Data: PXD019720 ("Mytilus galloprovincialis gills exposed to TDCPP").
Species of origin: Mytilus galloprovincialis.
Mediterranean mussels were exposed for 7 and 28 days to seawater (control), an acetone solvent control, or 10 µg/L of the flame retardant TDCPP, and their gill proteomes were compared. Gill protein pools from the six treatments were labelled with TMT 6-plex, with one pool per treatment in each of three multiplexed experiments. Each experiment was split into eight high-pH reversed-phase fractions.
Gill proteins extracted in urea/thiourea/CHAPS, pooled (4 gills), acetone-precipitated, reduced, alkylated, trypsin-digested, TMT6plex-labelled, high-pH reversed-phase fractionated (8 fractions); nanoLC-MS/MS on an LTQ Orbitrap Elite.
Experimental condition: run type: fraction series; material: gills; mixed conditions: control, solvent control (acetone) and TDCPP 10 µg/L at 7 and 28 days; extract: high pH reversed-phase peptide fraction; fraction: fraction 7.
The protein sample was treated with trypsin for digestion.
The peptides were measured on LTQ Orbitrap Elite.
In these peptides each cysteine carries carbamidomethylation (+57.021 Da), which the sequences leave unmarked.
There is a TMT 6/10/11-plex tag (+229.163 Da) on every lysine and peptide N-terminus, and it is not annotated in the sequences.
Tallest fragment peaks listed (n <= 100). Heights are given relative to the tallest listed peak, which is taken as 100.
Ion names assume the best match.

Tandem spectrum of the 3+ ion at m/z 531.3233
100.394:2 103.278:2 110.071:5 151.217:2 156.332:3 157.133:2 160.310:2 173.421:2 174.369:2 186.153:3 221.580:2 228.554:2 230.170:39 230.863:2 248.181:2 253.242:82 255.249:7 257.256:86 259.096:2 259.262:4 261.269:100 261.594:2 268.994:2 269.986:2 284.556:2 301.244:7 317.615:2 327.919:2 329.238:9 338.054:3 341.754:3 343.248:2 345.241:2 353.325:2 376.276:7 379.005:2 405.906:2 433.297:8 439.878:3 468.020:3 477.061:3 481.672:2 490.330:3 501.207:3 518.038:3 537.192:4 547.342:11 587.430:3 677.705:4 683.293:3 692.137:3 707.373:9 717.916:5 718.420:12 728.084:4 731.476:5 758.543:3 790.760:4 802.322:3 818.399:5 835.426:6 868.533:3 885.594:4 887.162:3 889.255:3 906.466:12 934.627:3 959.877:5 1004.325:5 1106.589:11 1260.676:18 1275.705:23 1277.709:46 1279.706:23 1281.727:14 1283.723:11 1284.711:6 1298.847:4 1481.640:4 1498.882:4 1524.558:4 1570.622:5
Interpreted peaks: 230.17 = cleaved tag | 301.24 = a1 | 329.24 = b1 | 376.28 = y1 | 433.30 = y2 | 547.34 = y3 | 707.37 = y4 | 818.40 = y5-NH3 | 835.43 = y5 | 885.59 = b4 | 906.47 = y6
Best match: VKAQCNGK
Reliability: fairly confident, 90%
Lower-ranked matches: none close
Modifications: only the fixed ones; Molecular formula: C60[13C]12H125N16[15N]3O18S; Bond coverage: 7 of 7; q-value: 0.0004; Protein: SUEL-type lectin domain-containing protein (MGAL_10B065918, A0A8B6CG91); Precursor neutral mass: 1590.948 Da; Order not fixed by the main ion series: none